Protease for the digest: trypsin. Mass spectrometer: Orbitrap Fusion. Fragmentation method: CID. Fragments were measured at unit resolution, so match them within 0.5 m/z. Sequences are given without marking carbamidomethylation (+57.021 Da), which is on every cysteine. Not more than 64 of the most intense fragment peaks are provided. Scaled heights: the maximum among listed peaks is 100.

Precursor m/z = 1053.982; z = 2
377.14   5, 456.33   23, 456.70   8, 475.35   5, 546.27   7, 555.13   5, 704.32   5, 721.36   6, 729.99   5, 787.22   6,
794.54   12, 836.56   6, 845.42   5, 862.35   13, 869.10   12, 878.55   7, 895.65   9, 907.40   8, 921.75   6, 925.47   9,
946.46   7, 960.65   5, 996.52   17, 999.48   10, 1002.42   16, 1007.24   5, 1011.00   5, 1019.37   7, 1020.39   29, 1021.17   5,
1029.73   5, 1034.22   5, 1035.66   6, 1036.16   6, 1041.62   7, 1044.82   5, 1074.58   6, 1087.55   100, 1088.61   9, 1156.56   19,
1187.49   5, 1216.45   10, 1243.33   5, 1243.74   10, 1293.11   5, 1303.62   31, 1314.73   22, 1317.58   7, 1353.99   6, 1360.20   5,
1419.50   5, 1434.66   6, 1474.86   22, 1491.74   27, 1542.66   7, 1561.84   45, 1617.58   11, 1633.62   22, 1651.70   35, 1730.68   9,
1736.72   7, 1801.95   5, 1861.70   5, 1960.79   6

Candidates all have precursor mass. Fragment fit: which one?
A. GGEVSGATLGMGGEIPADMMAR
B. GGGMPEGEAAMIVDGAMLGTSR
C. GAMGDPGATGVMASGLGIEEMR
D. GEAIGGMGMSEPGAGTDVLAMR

D fits best. The number of matched b and y ions is 6 for A, 2 for B, 3 for C and 16 for D.

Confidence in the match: confident
Assignments:
y3+ 377.14
y6+ 704.32
y8-NH3+ 845.42
y8+ 862.35
y18++ 869.10
y19++ 925.47
b11-H2O+ 1002.42
b11+ 1020.39
y11+ 1087.55
y11+ iso1 1088.61
b13-H2O+ 1156.56
y12+ 1216.45
y13+ 1303.62
y14+ 1434.66
y15+ 1491.74
b18+ 1617.58
b19+ 1730.68
y18+ 1736.72
b20+ 1801.95